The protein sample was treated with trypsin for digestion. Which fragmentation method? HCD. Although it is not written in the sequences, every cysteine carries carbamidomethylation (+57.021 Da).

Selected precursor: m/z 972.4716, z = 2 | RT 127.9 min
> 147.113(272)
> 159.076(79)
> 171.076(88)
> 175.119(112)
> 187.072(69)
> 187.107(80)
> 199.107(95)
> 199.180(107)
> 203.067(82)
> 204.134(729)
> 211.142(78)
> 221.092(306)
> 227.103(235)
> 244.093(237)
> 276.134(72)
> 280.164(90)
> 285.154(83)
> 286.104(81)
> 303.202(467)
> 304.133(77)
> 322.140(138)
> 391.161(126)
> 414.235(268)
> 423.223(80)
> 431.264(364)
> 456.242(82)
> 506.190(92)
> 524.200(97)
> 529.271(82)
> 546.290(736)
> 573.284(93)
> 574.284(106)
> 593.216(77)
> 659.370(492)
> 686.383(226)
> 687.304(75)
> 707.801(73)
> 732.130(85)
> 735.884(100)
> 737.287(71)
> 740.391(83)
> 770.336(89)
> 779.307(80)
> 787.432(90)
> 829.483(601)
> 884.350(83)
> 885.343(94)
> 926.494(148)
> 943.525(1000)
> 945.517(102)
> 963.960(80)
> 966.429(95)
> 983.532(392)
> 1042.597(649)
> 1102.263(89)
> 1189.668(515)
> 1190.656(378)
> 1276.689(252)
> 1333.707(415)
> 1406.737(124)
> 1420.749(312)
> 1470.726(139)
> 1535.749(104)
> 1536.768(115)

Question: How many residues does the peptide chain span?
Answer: A total of 19 residues.

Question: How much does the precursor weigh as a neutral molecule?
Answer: 1942.929 Da, from (m/z − 1.00728) × 2.

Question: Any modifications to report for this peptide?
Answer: Modifications to report: none.

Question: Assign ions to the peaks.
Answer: 147.113: y1 +K | 204.134: y2 +G | 303.202: y3 +V | 431.264: y4 +Q | 546.290: y5 +D | 659.370: y6 +L | 829.483: y8 +GL | 943.525: y9 +N | 1042.597: y10 +V | 1189.668: y11 +F | 1276.689: y12 +S | 1333.707: y13 +G | 1420.749: y14 +S | 1535.749: y15 +D | 221.092: b2 +YG | 322.140: b3 +T | 524.200: b5 +SD | 187.107: y2-NH3 | 414.235: y4-NH3 | 529.271: y5-NH3 | 926.494: y9-NH3 | 304.133: b3-H2O | 391.161: b4-H2O | 506.190: b5-H2O | 593.216: b6-H2O | 737.287: b8-H2O | 884.350: b9-H2O | 963.960: parent-NH3++ | 159.076: int. GT | 203.067: int. SD | 244.093: int. DQ | 285.154: int. NGL | 456.242: int. LDQV

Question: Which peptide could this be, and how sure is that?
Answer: YGTSDSGSFVNGLLDQVGK
Estimated confidence: almost certain, 99%

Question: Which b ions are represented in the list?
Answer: b2, b3 and b5.